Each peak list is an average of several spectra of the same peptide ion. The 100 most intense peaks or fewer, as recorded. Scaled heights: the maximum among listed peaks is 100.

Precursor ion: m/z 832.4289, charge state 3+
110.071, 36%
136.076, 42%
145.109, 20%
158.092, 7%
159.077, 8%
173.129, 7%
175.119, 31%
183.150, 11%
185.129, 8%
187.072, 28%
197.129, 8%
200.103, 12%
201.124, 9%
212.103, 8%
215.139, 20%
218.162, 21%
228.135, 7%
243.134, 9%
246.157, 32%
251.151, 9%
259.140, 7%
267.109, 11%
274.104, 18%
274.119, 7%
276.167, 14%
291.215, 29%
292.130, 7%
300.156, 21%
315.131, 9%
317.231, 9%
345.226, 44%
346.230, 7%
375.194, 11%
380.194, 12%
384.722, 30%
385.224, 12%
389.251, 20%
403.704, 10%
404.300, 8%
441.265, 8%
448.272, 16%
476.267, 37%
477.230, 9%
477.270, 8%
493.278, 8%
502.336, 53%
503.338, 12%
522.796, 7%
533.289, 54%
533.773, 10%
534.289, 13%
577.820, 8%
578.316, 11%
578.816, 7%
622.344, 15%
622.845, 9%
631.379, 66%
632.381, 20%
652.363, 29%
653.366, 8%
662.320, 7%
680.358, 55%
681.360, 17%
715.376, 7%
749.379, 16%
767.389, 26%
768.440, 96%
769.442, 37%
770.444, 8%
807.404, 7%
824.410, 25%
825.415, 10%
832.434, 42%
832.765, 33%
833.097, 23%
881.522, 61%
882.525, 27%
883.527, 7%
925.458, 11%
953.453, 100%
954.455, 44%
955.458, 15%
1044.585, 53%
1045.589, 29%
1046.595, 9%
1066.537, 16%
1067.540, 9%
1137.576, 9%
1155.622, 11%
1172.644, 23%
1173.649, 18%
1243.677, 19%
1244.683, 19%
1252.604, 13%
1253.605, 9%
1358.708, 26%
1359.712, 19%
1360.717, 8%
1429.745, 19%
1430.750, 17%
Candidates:
1) (+144.10)-TVMGFSGELADAQYLHELLTR	confident, 99%
Cleavages seen: 20 of 20; Order not shown by the fragments: none
Peak annotations:
  110.071 immonium H
  136.076 immonium Y
  145.109 cleaved tag
  158.092 y1-NH3
  159.077 internal GE-CO
  175.119 y1
  185.129 internal LA
  187.072 internal GE
  197.129 internal LT-H2O
  200.103 internal AQ
  215.139 internal LT
  218.162 a1
  243.134 internal EL
  246.157 b1
  251.151 internal LH
  259.140 y2-NH3
  267.109 internal HE
  274.104 internal SGE
  276.167 y2
  292.130 internal QY
  300.156 internal GEL
  315.131 internal DAQ
  317.231 a2
  345.226 b2
  346.230 b2 13C
  380.194 internal LHE
  384.722 y6 2+
  385.224 y6 2+ 13C
  389.251 y3
  441.265 y7 2+
  448.272 a3
  476.267 b3
  477.270 b3 13C
  493.278 internal LHEL
  502.336 y4
  503.338 y4 13C
  522.796 y8 2+
  533.289 b4
  534.289 b4 13C
  577.820 y9-H2O 2+
  578.316 y9-NH3 2+
  578.816 y9-NH3 2+ 13C
  622.344 y10 2+
  622.845 y10 2+ 13C
  631.379 y5
  632.381 y5 13C
  652.363 a5
  653.366 a5 13C
  680.358 b5
  681.360 b5 13C
  715.376 y12 2+
  749.379 b6-H2O
  767.389 b6
  768.440 y6
  769.442 y6 13C
  770.444 y6 13C2
  824.410 b7
  825.415 b7 13C
  832.434 precursor 3+
  832.765 precursor 3+ 13C
  833.097 precursor 3+ 13C2
  881.522 y7
  882.525 y7 13C
  883.527 y7 13C2
  925.458 a8
  953.453 b8
  954.455 b8 13C
  955.458 b8 13C2
  1044.585 y8
  1045.589 y8 13C
  1046.595 y8 13C2
  1066.537 b9
  1067.540 b9 13C
  1137.576 b10
  1155.622 y9-NH3
  1172.644 y9
  1173.649 y9 13C
  1243.677 y10
  1244.683 y10 13C
  1252.604 b11
  1253.605 b11 13C
  1358.708 y11
  1359.712 y11 13C
  1360.717 y11 13C2
  1429.745 y12
  1430.750 y12 13C

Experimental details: Taxon: Plasmodium falciparum. Frag. method: HCD.